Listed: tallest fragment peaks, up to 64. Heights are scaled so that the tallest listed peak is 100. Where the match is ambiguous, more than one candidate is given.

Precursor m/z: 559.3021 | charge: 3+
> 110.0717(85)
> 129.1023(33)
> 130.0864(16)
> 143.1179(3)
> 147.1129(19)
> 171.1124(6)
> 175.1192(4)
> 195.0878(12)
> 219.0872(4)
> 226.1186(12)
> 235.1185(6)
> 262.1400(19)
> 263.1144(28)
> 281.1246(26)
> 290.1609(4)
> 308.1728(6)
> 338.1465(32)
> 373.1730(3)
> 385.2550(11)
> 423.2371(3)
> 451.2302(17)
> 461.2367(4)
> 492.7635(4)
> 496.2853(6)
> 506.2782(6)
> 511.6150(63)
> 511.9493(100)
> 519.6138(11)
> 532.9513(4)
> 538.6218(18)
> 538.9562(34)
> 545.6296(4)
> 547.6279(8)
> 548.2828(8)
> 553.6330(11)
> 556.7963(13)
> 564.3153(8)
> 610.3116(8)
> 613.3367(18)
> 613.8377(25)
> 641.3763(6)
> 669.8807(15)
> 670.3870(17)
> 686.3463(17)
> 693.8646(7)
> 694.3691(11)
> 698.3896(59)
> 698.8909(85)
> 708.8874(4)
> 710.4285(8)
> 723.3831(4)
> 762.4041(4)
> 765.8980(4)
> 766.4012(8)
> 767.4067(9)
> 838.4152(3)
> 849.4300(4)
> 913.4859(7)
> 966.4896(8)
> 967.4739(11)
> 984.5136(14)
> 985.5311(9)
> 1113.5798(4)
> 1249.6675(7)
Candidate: [Acetyl]-THGLLQAARPQAQDK
Match probability: 0.99
PTMs: acetylation on the N-terminus | Error: +2.6 ppm | Cleavages seen: 11 of 14 | Measured neutral mass: 1674.884 Da
Peaks accounted for:
> 110.0717(85) (H immonium)
> 129.1023(33) (y1-H2O)
> 130.0864(16) (y1-NH3)
> 143.1179(3) (internal-GL-CO)
> 147.1129(19) (y1)
> 171.1124(6) (internal-GL)
> 175.1192(4) (?)
> 195.0878(12) (internal-HG)
> 219.0872(4) (?)
> 226.1186(12) (b4++)
> 235.1185(6) (?)
> 262.1400(19) (y2)
> 263.1144(28) (b2-H2O)
> 281.1246(26) (b2)
> 290.1609(4) (?)
> 308.1728(6) (internal-HGL)
> 338.1465(32) (b3)
> 373.1730(3) (y3-NH3)
> 385.2550(11) (?)
> 423.2371(3) (a4)
> 451.2302(17) (b4)
> 461.2367(4) (y4)
> 492.7635(4) (y9++)
> 496.2853(6) (?)
> 506.2782(6) (?)
> 511.6150(63) (y14+++)
> 511.9493(100) (y14+++ isotope)
> 519.6138(11) (?)
> 532.9513(4) (?)
> 538.6218(18) (?)
> 538.9562(34) (?)
> 545.6296(4) (?)
> 547.6279(8) (?)
> 548.2828(8) (y10-NH3++)
> 553.6330(11) (?)
> 556.7963(13) (y10++)
> 564.3153(8) (b5)
> 610.3116(8) (?)
> 613.3367(18) (y11++)
> 613.8377(25) (y11++ isotope)
> 641.3763(6) (?)
> 669.8807(15) (y12++)
> 670.3870(17) (y12++ isotope)
> 686.3463(17) (y6)
> 693.8646(7) (?)
> 694.3691(11) (?)
> 698.3896(59) (y13++)
> 698.8909(85) (y13++ isotope)
> 708.8874(4) (?)
> 710.4285(8) (?)
> 723.3831(4) (?)
> 762.4041(4) (?)
> 765.8980(4) (?)
> 766.4012(8) (?)
> 767.4067(9) (?)
> 838.4152(3) (?)
> 849.4300(4) (?)
> 913.4859(7) (y8)
> 966.4896(8) (?)
> 967.4739(11) (?)
> 984.5136(14) (?)
> 985.5311(9) (?)
> 1113.5798(4) (?)
> 1249.6675(7) (?)

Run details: Sample organism: Homo sapiens. Protease used: trypsin. Peptides were fragmented with HCD.